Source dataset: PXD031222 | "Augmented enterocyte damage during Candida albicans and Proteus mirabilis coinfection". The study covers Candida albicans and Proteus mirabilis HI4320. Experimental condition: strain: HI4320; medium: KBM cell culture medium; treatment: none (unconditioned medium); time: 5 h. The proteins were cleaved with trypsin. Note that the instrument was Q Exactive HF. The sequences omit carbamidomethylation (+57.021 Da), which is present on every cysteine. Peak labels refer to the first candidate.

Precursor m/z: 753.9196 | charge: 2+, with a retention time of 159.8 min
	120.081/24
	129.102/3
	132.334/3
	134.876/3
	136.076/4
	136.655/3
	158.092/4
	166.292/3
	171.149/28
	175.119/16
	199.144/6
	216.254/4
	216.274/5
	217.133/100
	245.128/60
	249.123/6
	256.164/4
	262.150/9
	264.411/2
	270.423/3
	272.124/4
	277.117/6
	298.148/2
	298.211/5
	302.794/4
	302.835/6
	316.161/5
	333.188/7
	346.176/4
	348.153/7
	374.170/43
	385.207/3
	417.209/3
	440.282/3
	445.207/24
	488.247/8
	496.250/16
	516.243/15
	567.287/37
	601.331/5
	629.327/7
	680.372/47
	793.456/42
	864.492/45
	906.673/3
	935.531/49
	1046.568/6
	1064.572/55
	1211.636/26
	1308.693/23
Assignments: 120.08 = F immonium, 136.08 = Y immonium, 158.09 = y1-NH3+, 171.15 = a2+, 175.12 = y1+, 199.14 = b2+, 217.13 = int(PF-CO), 245.13 = int(PF), 249.12 = int(FE-CO), 256.16 = int(AAL), 262.15 = y2+, 272.12 = int(EAA), 277.12 = int(FE), 298.21 = int(ALL), 316.16 = y3-NH3+, 333.19 = y3+, 348.15 = int(FEA), 374.17 = int(PFE), 385.21 = int(EAAL), 445.21 = int(PFEA), 496.25 = y4+, 516.24 = int(PFEAA), 567.29 = y5+, 629.33 = int(PFEAAL), 680.37 = y6+, 793.46 = y7+, 864.49 = y8+, 935.53 = y9+, 1046.57 = y10-H2O+, 1064.57 = y10+, 1211.64 = y11+, 1308.69 = y12+
Possible sequences:
1) VVPFEAALLAYASR (99%)
Molecular formula: C71H111N17O19
Mass error: +0.3 ppm
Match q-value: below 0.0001
Species: Proteus mirabilis